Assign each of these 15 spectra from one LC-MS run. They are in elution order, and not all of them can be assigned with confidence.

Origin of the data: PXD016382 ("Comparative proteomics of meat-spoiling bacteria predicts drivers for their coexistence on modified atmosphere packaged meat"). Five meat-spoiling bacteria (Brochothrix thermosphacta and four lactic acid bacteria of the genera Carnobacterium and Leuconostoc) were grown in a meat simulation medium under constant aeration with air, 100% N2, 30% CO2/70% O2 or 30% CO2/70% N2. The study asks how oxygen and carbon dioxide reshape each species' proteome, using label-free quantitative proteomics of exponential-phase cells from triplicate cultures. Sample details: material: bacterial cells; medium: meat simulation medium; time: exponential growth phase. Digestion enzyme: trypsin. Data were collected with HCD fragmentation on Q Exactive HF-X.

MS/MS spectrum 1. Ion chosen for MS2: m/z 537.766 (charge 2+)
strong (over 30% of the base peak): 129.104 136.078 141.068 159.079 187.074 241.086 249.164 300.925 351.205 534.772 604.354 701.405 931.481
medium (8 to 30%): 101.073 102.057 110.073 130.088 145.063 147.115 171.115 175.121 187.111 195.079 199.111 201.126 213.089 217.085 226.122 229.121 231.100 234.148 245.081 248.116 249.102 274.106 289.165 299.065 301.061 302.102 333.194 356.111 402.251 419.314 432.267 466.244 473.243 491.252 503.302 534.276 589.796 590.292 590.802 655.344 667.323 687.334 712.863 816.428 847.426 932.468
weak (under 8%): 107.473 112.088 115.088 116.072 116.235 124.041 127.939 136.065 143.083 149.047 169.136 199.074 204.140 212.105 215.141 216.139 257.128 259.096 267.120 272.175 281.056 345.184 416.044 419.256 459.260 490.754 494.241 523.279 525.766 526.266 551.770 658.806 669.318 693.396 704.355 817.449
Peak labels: 175.121 y1 +R, 289.165 y2 +N, 402.251 y3 +I, 503.302 y4 +T, 604.354 y5 +T, 701.405 y6 +P, 351.205 y6(2+), 816.428 y7 +D, 473.243 y8(2+) +E, 259.096 b2 +EE, 241.086 b2-H2O, 356.111 b3-H2O, 102.057 a1, 231.100 a2, 112.088 imm. R-NH3
Sequence: EEDPTTINR (confident, 99%)

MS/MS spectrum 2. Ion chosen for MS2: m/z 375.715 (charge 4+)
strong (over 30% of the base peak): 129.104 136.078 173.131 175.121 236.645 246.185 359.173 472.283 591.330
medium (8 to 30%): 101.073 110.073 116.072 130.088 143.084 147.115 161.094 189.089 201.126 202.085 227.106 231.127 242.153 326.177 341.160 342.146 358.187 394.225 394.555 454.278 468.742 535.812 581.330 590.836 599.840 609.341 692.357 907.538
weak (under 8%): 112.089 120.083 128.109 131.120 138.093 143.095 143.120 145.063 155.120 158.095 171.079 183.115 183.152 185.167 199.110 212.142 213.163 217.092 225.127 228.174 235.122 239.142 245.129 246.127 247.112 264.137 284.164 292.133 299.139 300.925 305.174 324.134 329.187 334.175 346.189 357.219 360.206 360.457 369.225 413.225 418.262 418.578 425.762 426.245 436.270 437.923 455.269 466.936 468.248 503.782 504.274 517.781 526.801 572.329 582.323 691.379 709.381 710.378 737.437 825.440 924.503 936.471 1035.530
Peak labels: 147.115 y1 +K, 246.185 y2 +V, 472.283 y4 +PE, 236.645 y4(2+), 609.341 y5 +H, 305.174 y5(2+), 737.437 y6 +K, 369.225 y6(2+), 425.762 y7(2+) +L, 907.538 y8 +G, 454.278 y8(2+), 535.812 y9(2+) +Y, 599.840 y10(2+) +Q, 437.923 y11(3+) +I, 466.936 y12(3+) +S, 189.089 b2 +TS, 129.104 y1-H2O, 130.088 y1-NH3, 228.174 y2-H2O, 357.219 y3-H2O, 591.330 y5-H2O, 526.801 y9-H2O(2+), 590.836 y10-H2O(2+), 691.379 y12-NH3(2+), 171.079 b2-H2O, 284.164 b3-H2O, 161.094 a2, 326.177 internal PEV, 329.187 internal SIQ, 436.270 internal GLKH, 101.073 imm. Q, 110.073 imm. H, 136.078 imm. Y
Sequence: TSIQYGLKHPEVK (confident, 99%)

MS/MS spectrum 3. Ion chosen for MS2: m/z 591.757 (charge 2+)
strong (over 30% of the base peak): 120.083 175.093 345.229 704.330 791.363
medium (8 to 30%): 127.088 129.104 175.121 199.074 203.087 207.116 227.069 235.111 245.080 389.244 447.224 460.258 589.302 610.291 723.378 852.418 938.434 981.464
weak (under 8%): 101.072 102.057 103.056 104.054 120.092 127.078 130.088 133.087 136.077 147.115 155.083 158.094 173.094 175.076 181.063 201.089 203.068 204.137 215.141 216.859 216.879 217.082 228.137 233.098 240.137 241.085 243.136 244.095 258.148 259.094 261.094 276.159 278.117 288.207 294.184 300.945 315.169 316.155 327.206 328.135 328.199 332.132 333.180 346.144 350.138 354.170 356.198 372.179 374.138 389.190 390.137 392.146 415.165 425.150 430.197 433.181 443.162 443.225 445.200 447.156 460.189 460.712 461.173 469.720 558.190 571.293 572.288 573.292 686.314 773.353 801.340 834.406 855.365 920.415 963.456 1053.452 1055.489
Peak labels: 175.121 y1 +R, 288.207 y2 +I, 345.229 y3 +G, 460.258 y4 +D, 589.302 y5 +E, 704.330 y6 +D, 791.363 y7 +S, 938.434 y8 +F, 469.720 y8(2+), 245.080 b2 +ED, 392.146 b3 +F, 158.094 y1-NH3, 328.199 y3-NH3, 571.293 y5-H2O, 686.314 y6-H2O, 773.353 y7-H2O, 920.415 y8-H2O, 460.712 y8-H2O(2+), 227.069 b2-H2O, 374.138 b3-H2O, 461.173 b4-H2O, 102.057 a1, 217.082 a2, 203.068 internal SD, 207.116 internal FS-CO, 235.111 internal FS, 350.138 internal DFS, 120.083 imm. F
Sequence: EDFSDEDGIR (confident, 99%)
Apparently also in the isolation window: AMEELYNEGK [z=2] - 147.115 y1, 203.087 b2, 204.137 y2, 332.132 b3, 333.180 y3, 447.224 y4, 610.291 y5, 723.378 y6, 852.418 y7, 981.464 y8

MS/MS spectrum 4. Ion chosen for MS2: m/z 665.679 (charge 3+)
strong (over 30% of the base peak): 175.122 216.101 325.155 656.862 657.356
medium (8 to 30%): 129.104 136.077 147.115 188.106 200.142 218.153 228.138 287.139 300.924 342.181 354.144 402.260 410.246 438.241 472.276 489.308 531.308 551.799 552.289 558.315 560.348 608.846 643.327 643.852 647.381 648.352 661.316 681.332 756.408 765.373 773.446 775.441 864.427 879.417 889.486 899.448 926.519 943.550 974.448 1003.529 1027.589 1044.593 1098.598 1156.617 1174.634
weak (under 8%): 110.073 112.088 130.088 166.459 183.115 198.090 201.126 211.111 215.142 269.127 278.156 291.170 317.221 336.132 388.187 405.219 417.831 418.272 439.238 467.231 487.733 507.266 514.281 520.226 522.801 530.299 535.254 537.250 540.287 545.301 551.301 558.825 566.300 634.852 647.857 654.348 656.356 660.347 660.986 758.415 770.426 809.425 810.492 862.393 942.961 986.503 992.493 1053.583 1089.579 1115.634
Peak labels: 147.115 y1 +K, 218.153 y2 +A, 317.221 y3 +V, 418.272 y4 +T, 489.308 y5 +A, 560.348 y6 +A, 647.381 y7 +S, 775.441 y8 +Q, 889.486 y9 +N, 1003.529 y10 +N, 537.250 b4, 765.373 b6 +EV, 879.417 b7 +N, 992.493 b8 +I, 129.104 y1-H2O, 130.088 y1-NH3, 200.142 y2-H2O, 201.126 y2-NH3, 758.415 y8-NH3, 986.503 y10-NH3, 1098.598 y11-H2O, 656.356 y13-H2O(2+), 656.862 y13-NH3(2+), 520.226 b4-NH3, 862.393 b7-NH3, 269.127 internal QSA-H2O, 287.139 internal QSA, 342.181 internal NIN, 136.077 imm. Y
Sequence: KMNYEVNINNQSAATVAK (confident, 99%)

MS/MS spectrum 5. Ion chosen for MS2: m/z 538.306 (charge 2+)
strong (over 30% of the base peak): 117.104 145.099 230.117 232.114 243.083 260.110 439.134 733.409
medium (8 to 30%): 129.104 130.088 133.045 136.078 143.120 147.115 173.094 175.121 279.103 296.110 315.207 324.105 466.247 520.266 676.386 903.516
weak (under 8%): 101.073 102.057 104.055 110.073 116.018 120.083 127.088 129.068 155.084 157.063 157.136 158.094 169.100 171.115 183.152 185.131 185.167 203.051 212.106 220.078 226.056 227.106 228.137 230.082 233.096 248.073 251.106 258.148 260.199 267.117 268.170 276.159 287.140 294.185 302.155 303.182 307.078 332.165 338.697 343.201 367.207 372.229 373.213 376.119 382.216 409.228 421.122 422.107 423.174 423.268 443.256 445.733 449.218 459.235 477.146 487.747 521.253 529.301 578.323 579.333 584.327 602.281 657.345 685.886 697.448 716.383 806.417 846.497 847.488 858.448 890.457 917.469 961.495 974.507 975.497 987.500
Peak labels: 175.121 y1 +R, 303.182 y2 +Q, 466.247 y3 +Y, 579.333 y4 +I, 676.386 y5 +P, 338.697 y5(2+), 733.409 y6 +G, 367.207 y6(2+), 846.497 y7 +I, 903.516 y8 +G, 173.094 b2 +TA, 230.117 b3 +G, 343.201 b4 +I, 158.094 y1-NH3, 449.218 y3-NH3, 716.383 y6-NH3, 155.084 b2-H2O, 212.106 b3-H2O, 382.216 b5-H2O, 145.099 a2, 315.207 a4, 529.301 p-H2O(2+), 228.137 internal GIG, 268.170 internal IGP, 101.073 imm. Q, 136.078 imm. Y
Sequence: TAGIGPIYQR (confident, 99%)

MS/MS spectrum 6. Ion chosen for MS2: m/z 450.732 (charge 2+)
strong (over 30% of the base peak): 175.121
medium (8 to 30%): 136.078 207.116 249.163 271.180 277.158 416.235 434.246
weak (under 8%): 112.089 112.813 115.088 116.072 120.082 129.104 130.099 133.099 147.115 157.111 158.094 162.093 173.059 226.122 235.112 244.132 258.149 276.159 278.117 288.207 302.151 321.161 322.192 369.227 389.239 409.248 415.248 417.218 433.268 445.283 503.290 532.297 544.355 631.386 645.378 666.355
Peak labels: 147.115 y1 +K, 276.159 y2 +E, 503.290 y4 +NL, 666.355 y5 +Y, 235.112 b2 +SF, 129.104 y1-H2O, 258.149 y2-H2O, 207.116 a2, 120.082 imm. F, 136.078 imm. Y
Sequence: SFYNLEK (probable, 90%)

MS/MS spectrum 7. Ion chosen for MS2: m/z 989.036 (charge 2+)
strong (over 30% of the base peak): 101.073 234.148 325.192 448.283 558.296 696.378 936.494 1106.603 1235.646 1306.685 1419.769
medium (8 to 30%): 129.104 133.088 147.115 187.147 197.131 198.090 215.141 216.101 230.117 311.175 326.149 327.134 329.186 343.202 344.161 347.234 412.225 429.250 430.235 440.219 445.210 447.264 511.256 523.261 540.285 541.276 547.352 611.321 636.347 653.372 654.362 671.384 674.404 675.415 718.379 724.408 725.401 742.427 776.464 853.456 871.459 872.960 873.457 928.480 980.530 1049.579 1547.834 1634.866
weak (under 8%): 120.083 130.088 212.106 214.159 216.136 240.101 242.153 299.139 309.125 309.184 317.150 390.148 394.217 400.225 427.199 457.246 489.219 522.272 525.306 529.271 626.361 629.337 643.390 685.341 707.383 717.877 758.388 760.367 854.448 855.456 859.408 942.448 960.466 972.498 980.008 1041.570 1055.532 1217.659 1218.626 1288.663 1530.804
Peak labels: 147.115 y1 +K, 234.148 y2 +S, 347.234 y3 +I, 448.283 y4 +T, 547.352 y5 +V, 675.415 y6 +Q, 776.464 y7 +T, 936.494 y8 +C(+57.02), 1049.579 y9 +I, 1106.603 y10 +G, 1235.646 y11 +E, 1306.685 y12 +A, 1419.769 y13 +L, 1547.834 y14 +Q, 1634.866 y15 +S, 215.141 b2 +LT, 343.202 b3 +Q, 430.235 b4 +S, 558.296 b5 +Q, 671.384 b6 +L, 871.459 b8 +AE, 928.480 b9 +G, 1041.570 b10 +I, 129.104 y1-H2O, 130.088 y1-NH3, 216.136 y2-H2O, 1218.626 y11-NH3, 1288.663 y12-H2O, 1530.804 y14-NH3, 872.960 y16-H2O(2+), 873.457 y16-NH3(2+), 197.131 b2-H2O, 325.192 b3-H2O, 412.225 b4-H2O, 540.285 b5-H2O, 653.372 b6-H2O, 724.408 b7-H2O, 853.456 b8-H2O, 187.147 a2, 643.390 a6, 198.090 internal QS-H2O, 212.106 internal TQ-H2O, 214.159 internal QL-CO, 216.101 internal QS, 230.117 internal TQ, 242.153 internal QL, 299.139 internal TQS-H2O, 311.175 internal SQL-H2O, 317.150 internal TQS, 326.149 internal QSQ-H2O, 329.186 internal SQL, 344.161 internal QSQ, 390.148 internal C(+57.02)TQ, 400.225 internal SQLA, 445.210 internal TQSQ, 457.246 internal QSQL, 489.219 internal C(+57.02)TQV, 101.073 imm. Q
Sequence: LTQSQLAEGIC(+57.02)TQVTISK (confident, 99%)

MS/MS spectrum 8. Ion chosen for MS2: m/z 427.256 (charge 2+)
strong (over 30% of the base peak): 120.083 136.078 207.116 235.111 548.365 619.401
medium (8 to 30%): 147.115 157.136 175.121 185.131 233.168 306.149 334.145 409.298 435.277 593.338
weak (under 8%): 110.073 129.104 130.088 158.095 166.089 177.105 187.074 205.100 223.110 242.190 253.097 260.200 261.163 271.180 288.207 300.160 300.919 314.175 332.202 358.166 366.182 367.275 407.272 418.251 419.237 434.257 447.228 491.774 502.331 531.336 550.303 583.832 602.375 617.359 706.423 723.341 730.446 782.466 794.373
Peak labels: 175.121 y1 +R, 288.207 y2 +L, 435.277 y3 +F, 548.365 y4 +L, 619.401 y5 +A, 782.466 y6 +Y, 235.111 b2 +AY, 306.149 b3 +A, 419.237 b4 +L, 158.095 y1-NH3, 271.180 y2-NH3, 531.336 y4-NH3, 602.375 y5-NH3, 207.116 a2, 418.251 p-H2O(2+), 157.136 internal AL-CO, 185.131 internal AL, 332.202 internal ALF, 120.083 imm. F, 136.078 imm. Y
Sequence: AYALFLR (confident, 99%)
Apparently also in the isolation window: FIGEFLK [z=2] - 147.115 y1, 260.200 y2, 261.163 b2, 407.272 y3, 447.228 b4, 593.338 y5, 706.423 y6

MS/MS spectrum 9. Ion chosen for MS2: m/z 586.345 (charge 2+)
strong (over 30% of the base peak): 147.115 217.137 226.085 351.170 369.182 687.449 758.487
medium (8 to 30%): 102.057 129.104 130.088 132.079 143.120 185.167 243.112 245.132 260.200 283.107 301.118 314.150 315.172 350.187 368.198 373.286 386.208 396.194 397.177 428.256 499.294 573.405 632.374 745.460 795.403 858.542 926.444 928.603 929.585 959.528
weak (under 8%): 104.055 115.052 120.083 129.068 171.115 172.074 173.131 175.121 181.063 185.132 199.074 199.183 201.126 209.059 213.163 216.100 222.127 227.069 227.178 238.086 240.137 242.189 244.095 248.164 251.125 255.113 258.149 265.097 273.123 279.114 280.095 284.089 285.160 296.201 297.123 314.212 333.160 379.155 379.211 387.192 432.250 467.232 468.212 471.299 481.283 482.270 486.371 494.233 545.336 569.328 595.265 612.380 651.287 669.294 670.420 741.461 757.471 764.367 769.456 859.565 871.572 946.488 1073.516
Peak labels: 147.115 y1 +K, 260.200 y2 +L, 432.250 y4 +GD, 545.336 y5 +L, 632.374 y6 +S, 745.460 y7 +L, 858.542 y8 +L, 929.585 y9 +A, 243.112 b2 +NQ, 314.150 b3 +A, 129.104 y1-H2O, 130.088 y1-NH3, 242.189 y2-H2O, 226.085 b2-NH3, 297.123 b3-NH3, 240.137 internal SLG-H2O, 258.149 internal SLG, 296.201 internal LLS-H2O, 314.212 internal LLS
Sequence: NQALLSLGDLK (confident, 99%)

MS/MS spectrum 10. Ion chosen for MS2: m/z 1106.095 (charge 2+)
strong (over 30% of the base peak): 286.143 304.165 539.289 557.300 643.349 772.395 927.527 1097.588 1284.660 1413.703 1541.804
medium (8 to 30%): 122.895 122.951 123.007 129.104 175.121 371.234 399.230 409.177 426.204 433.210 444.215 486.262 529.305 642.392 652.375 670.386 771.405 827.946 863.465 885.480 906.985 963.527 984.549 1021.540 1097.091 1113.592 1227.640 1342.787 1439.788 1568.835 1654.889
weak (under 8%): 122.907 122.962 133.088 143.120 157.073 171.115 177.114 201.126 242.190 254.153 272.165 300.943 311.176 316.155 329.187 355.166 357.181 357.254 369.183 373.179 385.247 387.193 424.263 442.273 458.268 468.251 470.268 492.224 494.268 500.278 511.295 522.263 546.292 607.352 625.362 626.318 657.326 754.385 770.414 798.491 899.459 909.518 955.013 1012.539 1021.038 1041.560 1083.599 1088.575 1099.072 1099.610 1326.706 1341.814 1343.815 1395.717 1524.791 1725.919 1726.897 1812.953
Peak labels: 175.121 y1 +R, 304.165 y2 +E, 433.210 y3 +E, 546.292 y4 +L, 643.349 y5 +P, 772.395 y6 +E, 885.480 y7 +I, 1113.592 y9 +EV, 1284.660 y11 +GN, 1413.703 y12 +E, 1541.804 y13 +K, 771.405 y13(2+), 1654.889 y14 +I, 827.946 y14(2+), 1725.919 y15 +A, 863.465 y15(2+), 1812.953 y16 +S, 906.985 y16(2+), 963.527 y17(2+) +I, 1021.038 y18(2+) +D, 171.115 b2 +GL, 286.143 b3 +D, 399.230 b4 +I, 486.262 b5 +S, 557.300 b6 +A, 670.386 b7 +I, 927.527 b9 +KE, 984.549 b10 +G, 1227.640 b12 +NE, 1326.706 b13 +V, 1439.788 b14 +I, 1568.835 b15 +E, 626.318 y5-NH3, 754.385 y6-H2O, 955.013 y17-NH3(2+), 468.251 b5-H2O, 539.289 b6-H2O, 652.375 b7-H2O, 909.518 b9-H2O, 143.120 a2, 371.234 a4, 458.268 a5, 529.305 a6, 642.392 a7, 1097.091 p-H2O(2+), 1097.588 p-NH3(2+), 201.126 internal IS, 242.190 internal IK, 254.153 internal ISA-H2O, 272.165 internal ISA, 316.155 internal DIS, 385.247 internal ISAI, 387.193 internal DISA, 442.273 internal AIKE, 1021.540 y18(2+) isotope
Sequence: GLDISAIKEGNEVIEPLEER (confident, 99%)

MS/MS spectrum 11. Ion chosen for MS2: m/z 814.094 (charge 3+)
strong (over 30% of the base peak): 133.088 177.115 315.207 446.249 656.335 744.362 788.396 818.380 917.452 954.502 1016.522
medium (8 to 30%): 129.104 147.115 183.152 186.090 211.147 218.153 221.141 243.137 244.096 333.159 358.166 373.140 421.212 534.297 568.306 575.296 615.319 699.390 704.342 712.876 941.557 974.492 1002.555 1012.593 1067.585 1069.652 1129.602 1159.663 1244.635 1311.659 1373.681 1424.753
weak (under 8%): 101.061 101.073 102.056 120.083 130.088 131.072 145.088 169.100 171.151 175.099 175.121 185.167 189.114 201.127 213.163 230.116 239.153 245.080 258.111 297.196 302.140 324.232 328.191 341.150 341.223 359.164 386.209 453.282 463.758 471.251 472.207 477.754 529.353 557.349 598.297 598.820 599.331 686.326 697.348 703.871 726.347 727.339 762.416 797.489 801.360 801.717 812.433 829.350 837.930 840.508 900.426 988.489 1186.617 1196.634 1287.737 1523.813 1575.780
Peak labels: 147.115 y1 +K, 218.153 y2 +A, 315.207 y3 +P, 446.249 y4 +M, 575.296 y5 +E, 704.342 y6 +E, 818.380 y7 +N, 917.452 y8 +V, 1016.522 y9 +V, 1129.602 y10 +L, 1244.635 y11 +D, 1373.681 y12 +E, 386.209 b3 +KQE, 615.319 b5 +TQ, 744.362 b6 +E, 421.212 b7(2+) +P, 954.502 b8 +L, 477.754 b8(2+), 1067.585 b9 +L, 534.297 b9(2+), 1196.634 b10 +E, 598.820 b10(2+), 1311.659 b11 +D, 656.335 b11(2+), 1424.753 b12 +L, 712.876 b12(2+), 1523.813 b13 +V, 762.416 b13(2+), 129.104 y1-H2O, 130.088 y1-NH3, 201.127 y2-NH3, 297.196 y3-H2O, 686.326 y6-H2O, 801.360 y7-NH3, 900.426 y8-NH3, 239.153 b2-H2O, 120.083 b2-H2O(2+), 598.297 b5-NH3, 726.347 b6-H2O, 727.339 b6-NH3, 703.871 b12-H2O(2+), 169.100 internal PA, 183.152 internal PL-CO, 211.147 internal PL, 230.116 internal TQ, 243.137 internal LE, 244.096 internal NE, 245.080 internal ED, 258.111 internal QE, 324.232 internal PLL, 328.191 internal DLV, 341.150 internal QET-H2O, 358.166 internal LED, 359.164 internal QET, 373.140 internal NEE, 471.251 internal LLED, 472.207 internal VNEE, 568.306 internal PLLED, 101.073 imm. Q, 102.056 imm. E
Sequence: KQETQEPLLEDLVVNEEMPAK (confident, 99%)
Apparently also in the isolation window: IVQQFATDINPLIR [z=2] - 175.121 y1, 213.163 b2, 341.223 b3, 840.508 y7, 941.557 y8, 1012.593 y9, 1159.663 y10

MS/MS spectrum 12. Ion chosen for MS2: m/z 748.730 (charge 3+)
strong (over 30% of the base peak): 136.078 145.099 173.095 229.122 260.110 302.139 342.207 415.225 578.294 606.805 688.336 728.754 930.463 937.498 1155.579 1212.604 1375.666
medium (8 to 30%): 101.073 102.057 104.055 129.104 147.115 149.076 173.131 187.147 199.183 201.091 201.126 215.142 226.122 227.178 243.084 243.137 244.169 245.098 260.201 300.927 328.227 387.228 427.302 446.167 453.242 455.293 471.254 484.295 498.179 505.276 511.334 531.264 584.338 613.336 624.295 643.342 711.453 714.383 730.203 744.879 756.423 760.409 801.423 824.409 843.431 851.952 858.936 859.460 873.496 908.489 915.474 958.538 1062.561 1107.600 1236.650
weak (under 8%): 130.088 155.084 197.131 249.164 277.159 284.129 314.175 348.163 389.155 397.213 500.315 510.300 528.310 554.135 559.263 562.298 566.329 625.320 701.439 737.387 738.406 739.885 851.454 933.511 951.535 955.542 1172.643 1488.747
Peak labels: 147.115 y1 +K, 260.201 y2 +L, 484.295 y4 +SH, 613.336 y5 +E, 714.383 y6 +T, 843.431 y7 +E, 930.463 y8 +S, 1155.579 y10 +PQ, 578.294 y10(2+), 1212.604 y11 +G, 606.805 y11(2+), 1375.666 y12 +Y, 688.336 y12(2+), 1488.747 y13 +I, 744.879 y13(2+), 801.423 y14(2+) +L, 858.936 y15(2+) +D, 915.474 y16(2+) +I, 173.095 b2 +TA, 302.139 b3 +E, 415.225 b4 +L, 528.310 b5 +I, 643.342 b6 +D, 756.423 b7 +L, 129.104 y1-H2O, 130.088 y1-NH3, 155.084 b2-H2O, 284.129 b3-H2O, 397.213 b4-H2O, 510.300 b5-H2O, 738.406 b7-H2O, 145.099 a2, 387.228 a4, 500.315 a5, 199.183 internal LI-CO, 201.091 internal AE, 201.126 internal ID-CO, 215.142 internal EL-CO, 226.122 internal PQ, 227.178 internal LI, 229.122 internal ID, 243.137 internal EL, 249.164 internal IY-CO, 277.159 internal IY, 314.175 internal AEL, 342.207 internal LID, 455.293 internal LIDL, 471.254 internal ELID, 505.276 internal DLIY, 101.073 imm. Q, 102.057 imm. E, 136.078 imm. Y
Sequence: TAELIDLIYGPQSETESHLK (confident, 99%)

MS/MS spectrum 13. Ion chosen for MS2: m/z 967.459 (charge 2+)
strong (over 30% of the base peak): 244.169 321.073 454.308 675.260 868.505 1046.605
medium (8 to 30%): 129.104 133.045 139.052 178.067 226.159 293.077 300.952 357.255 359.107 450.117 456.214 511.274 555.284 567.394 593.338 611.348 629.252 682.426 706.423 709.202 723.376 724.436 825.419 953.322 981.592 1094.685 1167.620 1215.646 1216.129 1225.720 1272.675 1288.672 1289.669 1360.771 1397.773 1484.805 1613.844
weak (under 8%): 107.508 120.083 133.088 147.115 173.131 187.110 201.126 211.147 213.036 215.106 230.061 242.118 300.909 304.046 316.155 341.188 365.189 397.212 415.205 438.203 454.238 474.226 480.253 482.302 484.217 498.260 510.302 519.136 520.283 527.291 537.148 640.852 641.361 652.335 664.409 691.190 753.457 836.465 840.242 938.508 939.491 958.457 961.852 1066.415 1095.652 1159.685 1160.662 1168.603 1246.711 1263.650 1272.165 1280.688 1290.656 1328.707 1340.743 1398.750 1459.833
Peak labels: 147.115 y1 +K, 244.169 y2 +P, 357.255 y3 +L, 454.308 y4 +P, 567.394 y5 +L, 682.426 y6 +D, 868.505 y7 +W, 981.592 y8 +I, 1094.685 y9 +L, 1225.720 y10 +M, 1340.743 y11 +D, 1397.773 y12 +G, 1484.805 y13 +S, 1613.844 y14 +E, 321.073 b2 +C(+57.02)C(+57.02), 450.117 b3 +E, 537.148 b4 +S, 709.202 b6 +GD, 840.242 b7 +M, 953.322 b8 +L, 1066.415 b9 +I, 129.104 y1-H2O, 226.159 y2-H2O, 664.409 y6-H2O, 519.136 b4-H2O, 691.190 b6-H2O, 133.045 a1, 293.077 a2, 958.457 p-H2O(2+), 211.147 internal LP, 415.205 internal IWD
Sequence: C(+57.02)C(+57.02)ESGDMLIWDLPLPK (confident, 99%)
Apparently also in the isolation window: DVTGTVNSIPLIASSIMSK [z=2] - 215.106 b2, 316.155 b3, 365.189 y3, 474.226 b5, 723.376 y7, 836.465 y8, 1046.605 y10, 1159.685 y11, 1360.771 y13, 1459.833 y14

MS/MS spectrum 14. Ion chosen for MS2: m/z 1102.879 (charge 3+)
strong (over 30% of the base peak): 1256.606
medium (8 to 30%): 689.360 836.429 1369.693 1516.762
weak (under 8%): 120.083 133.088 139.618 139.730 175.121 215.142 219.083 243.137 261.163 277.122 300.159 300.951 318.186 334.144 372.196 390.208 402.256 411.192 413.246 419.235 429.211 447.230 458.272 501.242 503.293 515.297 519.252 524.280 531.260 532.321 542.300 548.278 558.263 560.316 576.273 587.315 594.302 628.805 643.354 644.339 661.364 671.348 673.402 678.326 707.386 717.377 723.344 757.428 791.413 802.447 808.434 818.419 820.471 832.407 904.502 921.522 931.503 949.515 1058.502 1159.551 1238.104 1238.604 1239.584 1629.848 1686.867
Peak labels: 1238.104 y23(2+), 219.083 a2, 1238.604 y23(2+) isotope
Sequence: DMTNQEITDLTMAM(+15.99)VESGEQIDLSAIHGIK (unlikely, 30%) or DMTNQEITDLTM(+15.99)AMVESGEQIDLSAIHGIK (unlikely, 25%)

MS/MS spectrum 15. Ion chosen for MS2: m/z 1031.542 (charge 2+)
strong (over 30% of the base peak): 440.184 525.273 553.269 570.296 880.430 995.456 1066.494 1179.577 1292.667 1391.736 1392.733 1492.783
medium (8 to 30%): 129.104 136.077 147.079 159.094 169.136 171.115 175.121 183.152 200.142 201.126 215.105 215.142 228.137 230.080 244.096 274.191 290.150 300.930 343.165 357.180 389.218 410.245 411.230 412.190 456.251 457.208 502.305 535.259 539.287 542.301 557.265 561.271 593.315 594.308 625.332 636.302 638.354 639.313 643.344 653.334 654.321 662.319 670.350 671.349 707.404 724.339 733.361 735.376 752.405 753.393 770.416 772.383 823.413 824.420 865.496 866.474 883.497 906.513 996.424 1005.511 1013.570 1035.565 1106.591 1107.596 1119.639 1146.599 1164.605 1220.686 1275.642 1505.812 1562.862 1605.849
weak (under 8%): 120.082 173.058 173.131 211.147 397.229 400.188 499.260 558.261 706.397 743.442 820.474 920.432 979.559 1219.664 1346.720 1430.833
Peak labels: 147.079 y1 +Q, 561.271 y4 +REE, 662.319 y5 +T, 733.361 y6 +A, 880.430 y7 +F, 995.456 y8 +D, 1066.494 y9 +A, 1179.577 y10 +L, 1292.667 y11 +L, 1391.736 y12 +V, 1492.783 y13 +T, 228.137 b3 +GGI, 343.165 b4 +D, 457.208 b5 +N, 570.296 b6 +I, 671.349 b7 +T, 770.416 b8 +V, 883.497 b9 +L, 1275.642 y11-NH3, 440.184 b5-NH3, 553.269 b6-NH3, 653.334 b7-H2O, 654.321 b7-NH3, 752.405 b8-H2O, 753.393 b8-NH3, 865.496 b9-H2O, 866.474 b9-NH3, 979.559 b10-NH3, 200.142 a3, 542.301 a6, 171.115 internal GI, 173.131 internal TV-CO, 201.126 internal TV, 215.142 internal IT, 230.080 internal DN, 400.188 internal GIDN, 456.251 internal IDNI, 120.082 imm. F, 1392.733 y12 isotope
Sequence: GGIDNITVLLADFATREEQ (confident, 99%)